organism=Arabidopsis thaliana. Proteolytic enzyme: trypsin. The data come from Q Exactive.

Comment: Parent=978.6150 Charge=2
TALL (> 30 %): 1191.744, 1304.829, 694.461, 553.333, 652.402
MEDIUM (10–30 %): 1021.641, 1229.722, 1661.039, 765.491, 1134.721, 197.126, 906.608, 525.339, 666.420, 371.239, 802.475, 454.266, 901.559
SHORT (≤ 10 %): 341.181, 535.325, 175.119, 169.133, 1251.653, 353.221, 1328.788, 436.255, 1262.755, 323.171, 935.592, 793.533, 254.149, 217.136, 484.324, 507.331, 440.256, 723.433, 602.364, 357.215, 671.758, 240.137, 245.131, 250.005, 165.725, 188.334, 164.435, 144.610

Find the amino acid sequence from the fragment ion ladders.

Precursor m/z 978.6150, charge 2+, neutral mass 1955.215 Da.

From a start of water plus a proton (19.018), the y ions read from the C-terminal end:
y1 175.119: +156.101 = R
y3 371.239: +196.120 = a gap consistent with P + V
y4 484.324: +113.085 = L/I
y6 694.461: +210.137 = a gap consistent with L/I + P
y7 793.533: +99.072 = V
y8 906.608: +113.075 = L/I
y9 1021.641: +115.033 = D
y10 1134.721: +113.080 = L/I
y11 1191.744: +57.023 = G
y12 1304.829: +113.085 = L/I
y(n) 1661.039: +356.210 = a gap, not read here
Final y -> MH+: 295.18 = a gap, not read here

From a start of one proton (1.007), the b ions read from the N-terminal end:
b2 197.126: +196.119 = a gap consistent with P + V
b(n) 353.221: +156.095 = a gap consistent with R, or G + V
b(n) 440.256: +87.035 = S
b(n) 553.333: +113.077 = L/I
b(n) 652.402: +99.069 = V
b(n) 765.491: +113.089 = L/I
b(n) 935.592: +170.101 = a gap consistent with A + V, or G + L/I
b(n) 1262.755: +327.163 = a gap, not read here

Given the precursor mass, the b ion at 197.126 and the y ion at 1661.039 break bonds that are 99.07 apart: V
Given the precursor mass, the b ion at 353.221 and the y ion at 1661.039 break bonds that are 57.03 apart: G

Putting the steps together: {196.119}VGSLVLGLDLV{210.137}L{196.120}R. This is not a full sequence. I and L are not distinguished.

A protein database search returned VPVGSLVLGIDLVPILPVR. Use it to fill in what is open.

- VP: calculated 196.121, observed 196.119
- PI: calculated 210.137, observed 210.137
- PV: calculated 196.121, observed 196.120
The whole peptide comes to 1955.218 Da, against 1955.215 measured.

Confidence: confident, 99%
Ions assigned: a2 at 169.133, y1 at 175.119, b2 at 197.126, internal-PVG at 254.149, internal-PVGS at 341.181, b4 at 353.221, internal-VGSL at 357.215, y3 at 371.239, b5 at 440.256, internal-PVGSL at 454.266, y4 at 484.324, a6 at 525.339, b6-H2O at 535.325, b6 at 553.333, b7 at 652.402, y6 at 694.461, b8 at 765.491, y7 at 793.533, y8 at 906.608, b10 at 935.592, y9 at 1021.641, y10 at 1134.721, y11 at 1191.744, b13 at 1262.755, y12 at 1304.829, y16 at 1661.039